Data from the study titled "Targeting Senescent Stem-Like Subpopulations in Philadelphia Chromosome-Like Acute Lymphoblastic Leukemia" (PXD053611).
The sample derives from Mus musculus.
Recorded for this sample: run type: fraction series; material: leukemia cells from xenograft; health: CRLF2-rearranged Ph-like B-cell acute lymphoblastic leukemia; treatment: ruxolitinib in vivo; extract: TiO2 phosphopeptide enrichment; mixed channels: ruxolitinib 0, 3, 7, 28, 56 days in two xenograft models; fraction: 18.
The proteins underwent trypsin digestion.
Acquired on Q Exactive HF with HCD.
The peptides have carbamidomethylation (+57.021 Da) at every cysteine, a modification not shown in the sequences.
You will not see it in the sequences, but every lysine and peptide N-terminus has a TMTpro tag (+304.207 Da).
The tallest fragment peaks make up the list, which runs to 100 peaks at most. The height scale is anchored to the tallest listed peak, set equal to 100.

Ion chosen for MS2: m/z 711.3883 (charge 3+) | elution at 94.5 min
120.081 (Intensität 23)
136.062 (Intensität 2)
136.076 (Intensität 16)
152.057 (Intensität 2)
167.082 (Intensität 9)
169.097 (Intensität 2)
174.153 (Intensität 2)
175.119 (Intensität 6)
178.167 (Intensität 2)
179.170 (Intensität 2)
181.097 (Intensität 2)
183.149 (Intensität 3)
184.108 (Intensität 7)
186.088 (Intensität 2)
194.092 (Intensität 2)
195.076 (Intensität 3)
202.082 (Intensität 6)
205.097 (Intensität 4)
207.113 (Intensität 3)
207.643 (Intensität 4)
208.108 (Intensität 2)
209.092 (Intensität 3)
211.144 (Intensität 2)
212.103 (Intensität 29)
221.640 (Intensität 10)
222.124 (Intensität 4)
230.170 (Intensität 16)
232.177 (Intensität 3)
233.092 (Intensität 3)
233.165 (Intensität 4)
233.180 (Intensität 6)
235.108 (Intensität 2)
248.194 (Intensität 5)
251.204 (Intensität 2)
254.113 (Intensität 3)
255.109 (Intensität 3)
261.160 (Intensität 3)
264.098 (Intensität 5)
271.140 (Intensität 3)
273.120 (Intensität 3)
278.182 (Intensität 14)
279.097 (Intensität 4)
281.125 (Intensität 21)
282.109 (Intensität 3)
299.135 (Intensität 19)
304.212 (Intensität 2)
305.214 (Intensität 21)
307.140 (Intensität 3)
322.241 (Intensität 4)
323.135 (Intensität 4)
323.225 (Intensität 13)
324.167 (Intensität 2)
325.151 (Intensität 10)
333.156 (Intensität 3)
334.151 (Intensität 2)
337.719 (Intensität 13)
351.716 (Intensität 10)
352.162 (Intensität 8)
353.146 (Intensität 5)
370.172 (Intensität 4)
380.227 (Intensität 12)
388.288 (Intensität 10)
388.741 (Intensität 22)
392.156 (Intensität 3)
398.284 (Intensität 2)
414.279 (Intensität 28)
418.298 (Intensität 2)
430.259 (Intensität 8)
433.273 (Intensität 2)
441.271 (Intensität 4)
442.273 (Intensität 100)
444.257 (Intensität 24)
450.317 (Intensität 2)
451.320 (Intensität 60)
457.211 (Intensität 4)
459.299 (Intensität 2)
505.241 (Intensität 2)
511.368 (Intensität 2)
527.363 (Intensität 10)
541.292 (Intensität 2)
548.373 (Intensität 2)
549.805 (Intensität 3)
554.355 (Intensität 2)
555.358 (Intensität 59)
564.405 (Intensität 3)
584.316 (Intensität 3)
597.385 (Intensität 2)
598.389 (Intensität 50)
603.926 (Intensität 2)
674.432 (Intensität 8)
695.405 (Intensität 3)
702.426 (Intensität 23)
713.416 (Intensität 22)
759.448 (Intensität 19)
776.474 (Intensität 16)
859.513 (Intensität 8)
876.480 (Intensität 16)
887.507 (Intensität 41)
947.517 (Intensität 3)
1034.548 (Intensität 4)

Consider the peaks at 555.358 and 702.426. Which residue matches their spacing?
A difference of 147.068 is observed; it matches phenylalanine (F), residue mass 147.068.

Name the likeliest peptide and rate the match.
1. HLFGQPNSAYDFK [almost certain]

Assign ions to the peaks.
120.08 = immonium F | 136.08 = immonium Y | 184.11 = internal PN-CO | 186.09 = internal GQ | 202.08 = internal NS | 205.10 = internal FG | 207.11 = internal AY-CO | 212.10 = internal PN | 221.64 = b1^2 | 233.17 = internal LF-CO | 235.11 = internal AY | 255.11 = internal NSA-H2O | 261.16 = internal LF | 273.12 = internal NSA | 278.18 = b2^2 | 279.10 = internal YD | 281.13 = internal PNS-H2O | 299.14 = internal PNS | 305.21 = intact tag | 333.16 = internal FGQ | 351.72 = b3^2 | 370.17 = internal PNSA | 380.23 = b4^2 | 414.28 = a1 | 442.27 = b1 | 444.26 = b5^2 | 451.32 = y1 | 527.36 = a2 | 541.29 = b7-NH3^2 | 549.81 = b7^2 | 555.36 = b2 | 584.32 = b8-H2O^2 | 598.39 = y2 | 674.43 = a3 | 695.41 = y3-H2O | 702.43 = b3 | 713.42 = y3 | 759.45 = b4 | 859.51 = a5 | 876.48 = y4 | 887.51 = b5 | 947.52 = y5 | 1034.55 = y6

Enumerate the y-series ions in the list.
y1, y2, y3, y4, y5 and y6.

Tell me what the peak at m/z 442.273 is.
Identity of m/z 442.273: b1 - the first residue (H), charge 1+.